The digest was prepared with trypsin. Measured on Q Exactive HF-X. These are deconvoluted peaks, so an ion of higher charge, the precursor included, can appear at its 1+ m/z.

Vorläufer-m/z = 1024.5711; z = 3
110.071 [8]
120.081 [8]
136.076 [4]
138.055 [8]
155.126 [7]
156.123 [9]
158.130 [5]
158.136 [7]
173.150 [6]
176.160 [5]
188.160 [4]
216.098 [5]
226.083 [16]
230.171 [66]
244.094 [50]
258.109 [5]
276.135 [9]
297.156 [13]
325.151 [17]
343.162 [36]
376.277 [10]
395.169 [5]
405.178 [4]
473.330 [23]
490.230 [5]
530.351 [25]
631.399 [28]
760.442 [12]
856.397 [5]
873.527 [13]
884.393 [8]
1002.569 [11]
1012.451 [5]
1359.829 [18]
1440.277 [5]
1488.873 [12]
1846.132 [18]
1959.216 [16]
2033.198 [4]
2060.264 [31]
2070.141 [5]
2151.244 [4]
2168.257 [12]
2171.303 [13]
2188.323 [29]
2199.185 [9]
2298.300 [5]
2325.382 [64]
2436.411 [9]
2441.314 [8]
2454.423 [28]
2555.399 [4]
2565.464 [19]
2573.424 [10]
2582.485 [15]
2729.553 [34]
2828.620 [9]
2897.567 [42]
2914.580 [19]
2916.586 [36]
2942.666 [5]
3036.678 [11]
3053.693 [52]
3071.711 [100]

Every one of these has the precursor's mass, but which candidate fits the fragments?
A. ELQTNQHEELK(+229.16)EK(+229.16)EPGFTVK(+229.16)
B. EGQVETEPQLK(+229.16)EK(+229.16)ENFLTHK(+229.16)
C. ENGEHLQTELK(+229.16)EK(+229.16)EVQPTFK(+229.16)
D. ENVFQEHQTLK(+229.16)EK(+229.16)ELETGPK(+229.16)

Best fit: D
Per candidate, the matched b and y ions number 2 for A, 2 for B, 4 for C and 27 for D.

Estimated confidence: very high, 99%
Fragment annotation:
imm H 110.071
imm F 120.081
a2 216.098
b2-18 226.083
tag ion 230.171
b2 244.094
internal QE 258.109
internal FQ 276.135
b3-18 325.151
b3 343.162
y1 376.277
internal QEH 395.169
internal FQE 405.178
y2 473.330
b4 490.230
y3 530.351
y4 631.399
y5 760.442
a7 856.397
y6 873.527
b7 884.393
y7 1002.569
b8 1012.451
y8 1359.829
y9 1488.873
y10 1846.132
y11 1959.216
y12 2060.264
b13 2070.141
y13-17 2171.303
y13 2188.323
b14 2199.185
y14 2325.382
y15-18 2436.411
b16 2441.314
y15 2454.423
y16-17 2565.464
y16 2582.485
y17 2729.553
y18 2828.620
y19 2942.666
precursor 3071.711